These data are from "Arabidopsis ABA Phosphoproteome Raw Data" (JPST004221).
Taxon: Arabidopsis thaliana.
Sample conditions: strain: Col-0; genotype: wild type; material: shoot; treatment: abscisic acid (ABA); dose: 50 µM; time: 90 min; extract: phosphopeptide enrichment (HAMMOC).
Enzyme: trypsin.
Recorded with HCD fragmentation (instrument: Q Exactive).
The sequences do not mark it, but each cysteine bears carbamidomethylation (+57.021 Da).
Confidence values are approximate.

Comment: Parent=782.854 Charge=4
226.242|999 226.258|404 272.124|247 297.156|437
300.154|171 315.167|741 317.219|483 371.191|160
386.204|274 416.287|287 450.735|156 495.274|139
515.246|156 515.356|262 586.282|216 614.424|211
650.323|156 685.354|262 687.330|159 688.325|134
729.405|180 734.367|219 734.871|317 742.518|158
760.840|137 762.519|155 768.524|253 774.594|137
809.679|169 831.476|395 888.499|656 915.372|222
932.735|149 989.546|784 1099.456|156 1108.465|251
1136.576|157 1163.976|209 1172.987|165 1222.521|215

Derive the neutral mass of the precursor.
3127.387 Da = 4 × (m/z − 1.00728).

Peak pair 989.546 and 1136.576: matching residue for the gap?
The gap equals 147.030 and corresponds to methionine (M) with oxidation, which has a residue mass of 147.035.

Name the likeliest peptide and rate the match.
NSLAEAVVEGTGDHCCEYM(ox)TGGCVVVLGK (99%)

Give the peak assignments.
272.12 int. AEA
297.16 b3-H2O
300.15 int. EAV
315.17 b3
317.22 y3
371.19 int. AEAV
386.20 b4
416.29 y4
495.27 y10^2+
515.25 b5
515.36 y5
586.28 b6
614.42 y6
650.32 y12^2+
685.35 b7
831.48 y8
888.50 y9
915.37 b17^2+
989.55 y10
1099.46 y20-H2O^2+
1108.47 y20^2+
1136.58 y11
1163.98 y21-H2O^2+
1172.99 y21^2+
1222.52 y22^2+

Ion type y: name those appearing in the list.
y3, y4, y5, y6, y8, y9, y10, y11, y12, y20, y21 and y22.

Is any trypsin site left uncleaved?
Zero.

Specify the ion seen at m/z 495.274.
The signal at m/z 495.274 corresponds to y10^2+, namely the last 10 residues (TGGCVVVLGK), charge 2+.